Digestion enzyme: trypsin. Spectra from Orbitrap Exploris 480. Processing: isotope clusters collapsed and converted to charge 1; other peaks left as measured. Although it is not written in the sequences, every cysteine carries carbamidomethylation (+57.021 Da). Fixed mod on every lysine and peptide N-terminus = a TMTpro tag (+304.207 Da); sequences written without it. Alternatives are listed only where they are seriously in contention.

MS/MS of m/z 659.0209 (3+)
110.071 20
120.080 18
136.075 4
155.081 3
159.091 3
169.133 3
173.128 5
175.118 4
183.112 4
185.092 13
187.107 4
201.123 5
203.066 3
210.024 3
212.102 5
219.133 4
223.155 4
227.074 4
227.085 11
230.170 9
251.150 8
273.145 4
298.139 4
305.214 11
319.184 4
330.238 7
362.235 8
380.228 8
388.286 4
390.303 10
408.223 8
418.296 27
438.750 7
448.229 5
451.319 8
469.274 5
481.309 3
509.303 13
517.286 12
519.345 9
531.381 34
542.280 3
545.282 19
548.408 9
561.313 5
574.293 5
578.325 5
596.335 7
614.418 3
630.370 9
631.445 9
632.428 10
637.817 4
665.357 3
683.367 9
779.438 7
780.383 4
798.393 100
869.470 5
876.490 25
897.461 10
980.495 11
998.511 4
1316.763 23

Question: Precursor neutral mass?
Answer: The value is 1974.041 Da, the product of (m/z − 1.00728) and 3.

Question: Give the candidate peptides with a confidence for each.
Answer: GFSSDVTTPGGPVHLSL
Assignment confidence: 0.99

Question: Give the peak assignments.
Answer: {"H immonium": 110.071, "F immonium": 120.080, "int PG": 155.081, "y(2)-H2O": 201.123, "int SD": 203.066, "int PGG": 212.102, "y(2)": 219.133, "int HL-CO": 223.155, "int HL": 251.150, "whole tag": 305.214, "b(1)": 362.235, "int PGGPV": 408.223, "y(9)^2": 438.750, "y(4)": 469.274, "a(2)": 481.309, "b(2)": 509.303, "int PGGPVH": 545.282, "b(3)-H2O": 578.325, "b(3)": 596.335, "b(4)-H2O": 665.357, "b(4)": 683.367, "y(8)": 779.438, "b(5)-H2O": 780.383, "b(5)": 798.393, "a(6)": 869.470, "y(9)": 876.490, "b(6)": 897.461, "b(7)-H2O": 980.495, "b(7)": 998.511}

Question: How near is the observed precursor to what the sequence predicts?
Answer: The calculated m/z is 659.0200, so the error is +1.3 ppm.

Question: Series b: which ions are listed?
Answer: b1, b2, b3, b4, b5, b6 and b7.

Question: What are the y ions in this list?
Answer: y2, y4, y8 and y9.